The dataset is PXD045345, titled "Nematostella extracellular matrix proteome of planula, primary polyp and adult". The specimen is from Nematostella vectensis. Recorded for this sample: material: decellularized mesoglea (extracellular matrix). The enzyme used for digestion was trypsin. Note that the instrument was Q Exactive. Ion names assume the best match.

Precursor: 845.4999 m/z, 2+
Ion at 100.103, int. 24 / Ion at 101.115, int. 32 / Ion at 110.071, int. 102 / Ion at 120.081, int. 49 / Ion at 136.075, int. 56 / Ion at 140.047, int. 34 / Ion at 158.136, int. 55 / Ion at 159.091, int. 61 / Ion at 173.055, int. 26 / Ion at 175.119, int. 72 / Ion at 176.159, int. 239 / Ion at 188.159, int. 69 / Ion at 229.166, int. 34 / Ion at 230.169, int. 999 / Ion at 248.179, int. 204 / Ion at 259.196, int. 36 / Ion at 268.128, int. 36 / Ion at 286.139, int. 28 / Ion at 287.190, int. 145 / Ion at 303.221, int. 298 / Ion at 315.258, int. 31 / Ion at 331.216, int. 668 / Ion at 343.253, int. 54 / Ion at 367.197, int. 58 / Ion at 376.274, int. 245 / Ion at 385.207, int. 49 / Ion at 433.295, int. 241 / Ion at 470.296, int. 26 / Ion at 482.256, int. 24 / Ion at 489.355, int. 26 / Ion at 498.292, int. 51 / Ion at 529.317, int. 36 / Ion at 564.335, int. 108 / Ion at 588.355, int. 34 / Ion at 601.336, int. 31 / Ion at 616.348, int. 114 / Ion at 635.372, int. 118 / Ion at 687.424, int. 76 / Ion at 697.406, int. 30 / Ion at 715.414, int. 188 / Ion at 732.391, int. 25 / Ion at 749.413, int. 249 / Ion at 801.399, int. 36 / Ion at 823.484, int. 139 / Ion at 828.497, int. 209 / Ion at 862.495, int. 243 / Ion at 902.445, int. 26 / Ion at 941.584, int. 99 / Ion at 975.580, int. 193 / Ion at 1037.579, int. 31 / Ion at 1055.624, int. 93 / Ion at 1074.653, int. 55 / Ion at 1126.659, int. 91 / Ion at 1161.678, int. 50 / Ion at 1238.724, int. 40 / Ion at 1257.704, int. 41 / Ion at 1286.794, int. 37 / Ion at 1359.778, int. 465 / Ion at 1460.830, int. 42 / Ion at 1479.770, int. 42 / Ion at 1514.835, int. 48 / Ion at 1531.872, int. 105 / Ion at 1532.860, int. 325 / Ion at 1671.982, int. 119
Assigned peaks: 376.27 -> y1 +K(+229.16), 433.30 -> y2 +G, 564.34 -> y3 +M, 635.37 -> y4 +A, 749.41 -> y5 +N, 862.50 -> y6 +I, 975.58 -> y7 +I, 1074.65 -> y8 +V, 1161.68 -> y9 +S, 1359.78 -> y11 +PT, 331.22 -> b1 +(+229.16)-T, 529.32 -> b3 +PT, 616.35 -> b4 +S, 715.41 -> b5 +V, 828.50 -> b6 +I, 941.58 -> b7 +I, 1055.62 -> b8 +N, 1126.66 -> b9 +A, 1257.70 -> b10 +M, 732.39 -> y5-NH3, 697.41 -> b5-H2O, 303.22 -> a1, 588.36 -> a4, 687.42 -> a5, 268.13 -> PTS-H2O internal, 286.14 -> PTS internal, 385.21 -> PTSV internal, 498.29 -> PTSVI internal, 230.17 -> cleaved tag
Plausible peptides:
  (+229.16)-TPTSVIINAMGK(+229.16)	confident
Modifications: a TMT 6/10/11-plex tag on the N-terminus and a TMT 6/10/11-plex tag on K12
Explained intensity: 67%
Protein: Phospholipid-transporting ATPase (NEMVEDRAFT_v1g10129, A7SJW8)
Residues: 497-508
Measured neutral mass: 1688.985 Da
Order not shown by the fragments: P2-T3